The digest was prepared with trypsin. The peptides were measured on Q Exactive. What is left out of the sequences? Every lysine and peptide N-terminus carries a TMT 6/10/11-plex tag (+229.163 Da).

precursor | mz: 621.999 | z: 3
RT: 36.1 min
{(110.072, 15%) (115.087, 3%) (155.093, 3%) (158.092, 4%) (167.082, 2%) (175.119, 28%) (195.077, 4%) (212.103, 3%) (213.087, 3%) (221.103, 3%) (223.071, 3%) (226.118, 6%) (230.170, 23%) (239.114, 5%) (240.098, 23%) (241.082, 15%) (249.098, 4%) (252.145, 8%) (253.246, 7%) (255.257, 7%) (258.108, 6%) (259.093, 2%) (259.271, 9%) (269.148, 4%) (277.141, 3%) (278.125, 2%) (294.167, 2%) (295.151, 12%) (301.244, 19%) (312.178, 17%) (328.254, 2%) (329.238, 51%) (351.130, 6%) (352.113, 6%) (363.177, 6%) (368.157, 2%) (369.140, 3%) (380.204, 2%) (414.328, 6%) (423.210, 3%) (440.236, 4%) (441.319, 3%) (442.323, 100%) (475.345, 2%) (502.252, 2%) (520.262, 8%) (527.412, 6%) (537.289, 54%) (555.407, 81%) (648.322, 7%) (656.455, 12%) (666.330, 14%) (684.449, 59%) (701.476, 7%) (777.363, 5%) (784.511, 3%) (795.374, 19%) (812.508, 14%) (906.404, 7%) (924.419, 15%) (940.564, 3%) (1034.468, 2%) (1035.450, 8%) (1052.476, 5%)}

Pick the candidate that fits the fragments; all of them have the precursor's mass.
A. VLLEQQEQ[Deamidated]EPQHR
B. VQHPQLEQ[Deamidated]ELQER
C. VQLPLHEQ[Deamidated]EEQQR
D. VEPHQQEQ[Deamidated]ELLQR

A = VLLEQQEQ[Deamidated]EPQHR.

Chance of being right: 0.99
Annotated peaks: 442.32: b2, 555.41: b3, 684.45: b4, 537.29: y4, 329.24: b1, 175.12: y1, 230.17: cleaved tag, 240.10: int EQ-H2O, 301.24: a1, 795.37: y6, 312.18: y2, 241.08: int EQ[Deamidated]-H2O, 924.42: y7, 110.07: Imm-H, 812.51: b5, 666.33: y5, 656.46: a4, 295.15: y2-NH3, 1035.45: y8-NH3, 520.26: y4-NH3, 648.32: y5-H2O, 906.40: y7-H2O, 414.33: a2, 258.11: int EQ, 527.41: a3, 226.12: int PQ, 363.18: int PQH, 1052.48: y8, 777.36: y6-H2O, 440.24: y3, 269.15: y4++, 158.09: y1-NH3, 784.51: a5, 423.21: y3-NH3, 940.56: b6, 259.09: int EQ[Deamidated], 294.17: y2-H2O, 1034.47: y8-H2O